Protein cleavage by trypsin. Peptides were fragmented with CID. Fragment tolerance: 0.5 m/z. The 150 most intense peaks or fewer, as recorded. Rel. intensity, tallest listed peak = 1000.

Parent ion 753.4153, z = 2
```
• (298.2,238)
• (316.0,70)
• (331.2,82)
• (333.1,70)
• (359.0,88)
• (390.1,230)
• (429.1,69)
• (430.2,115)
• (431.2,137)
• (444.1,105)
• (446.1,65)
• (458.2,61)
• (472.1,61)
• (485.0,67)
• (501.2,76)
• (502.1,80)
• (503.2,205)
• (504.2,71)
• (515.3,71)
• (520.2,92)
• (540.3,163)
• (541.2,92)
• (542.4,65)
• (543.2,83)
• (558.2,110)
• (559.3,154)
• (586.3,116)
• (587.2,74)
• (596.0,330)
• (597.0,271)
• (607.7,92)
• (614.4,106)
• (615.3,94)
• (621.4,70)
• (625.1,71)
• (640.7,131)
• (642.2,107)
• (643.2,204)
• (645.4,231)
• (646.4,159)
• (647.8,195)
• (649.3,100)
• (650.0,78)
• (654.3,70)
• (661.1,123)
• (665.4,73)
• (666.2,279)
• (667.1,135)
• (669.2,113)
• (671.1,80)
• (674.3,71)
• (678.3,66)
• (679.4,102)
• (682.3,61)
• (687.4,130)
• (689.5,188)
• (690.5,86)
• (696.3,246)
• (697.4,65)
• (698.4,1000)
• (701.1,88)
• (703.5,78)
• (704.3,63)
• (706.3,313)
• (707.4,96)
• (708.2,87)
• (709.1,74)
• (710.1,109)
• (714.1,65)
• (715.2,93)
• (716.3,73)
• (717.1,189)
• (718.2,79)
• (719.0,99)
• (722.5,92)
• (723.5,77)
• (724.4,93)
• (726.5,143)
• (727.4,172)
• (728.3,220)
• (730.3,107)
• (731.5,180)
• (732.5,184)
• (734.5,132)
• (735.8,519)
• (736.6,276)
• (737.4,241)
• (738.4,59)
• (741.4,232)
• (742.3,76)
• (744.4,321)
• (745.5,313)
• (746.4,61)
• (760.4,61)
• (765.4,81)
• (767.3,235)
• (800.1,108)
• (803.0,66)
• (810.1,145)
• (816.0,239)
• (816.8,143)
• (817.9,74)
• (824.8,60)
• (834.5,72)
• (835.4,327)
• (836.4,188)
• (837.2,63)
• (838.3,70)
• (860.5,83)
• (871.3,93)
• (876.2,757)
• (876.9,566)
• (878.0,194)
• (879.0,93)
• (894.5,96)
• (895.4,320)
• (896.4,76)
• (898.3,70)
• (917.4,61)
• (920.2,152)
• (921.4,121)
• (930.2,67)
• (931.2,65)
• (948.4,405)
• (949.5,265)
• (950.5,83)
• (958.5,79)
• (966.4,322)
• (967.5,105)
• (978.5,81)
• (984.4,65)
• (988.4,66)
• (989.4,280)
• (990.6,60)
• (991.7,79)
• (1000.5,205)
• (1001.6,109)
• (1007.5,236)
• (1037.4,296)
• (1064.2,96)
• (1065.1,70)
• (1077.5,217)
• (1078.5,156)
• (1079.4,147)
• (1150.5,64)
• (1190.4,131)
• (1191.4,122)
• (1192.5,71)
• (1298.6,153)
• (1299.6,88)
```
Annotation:
298.2 b3-H2O
316.0 b3
429.1 b4
431.2 y4
540.3 b5-H2O
558.2 b5
559.3 y5
596.0 y10++
706.3 y6
707.4 y6 13C
744.4 precursor-H2O++
835.4 y7
836.4 y7 13C
948.4 y8
949.5 y8 13C
1077.5 y9
1078.5 y9 13C
1190.4 y10
1191.4 y10 13C
Possible sequences:
1) DTVLELEFQGVKK, high
PTMs: none
Formula: C68H112N16O22
Theoretical neutral mass: 1504.8137 Da
Precursor error: +1.6 ppm
Matched intensity: 17%
Cleavages seen: 7 of 12
Residues the ladder does not order: D1-V3, G10-K13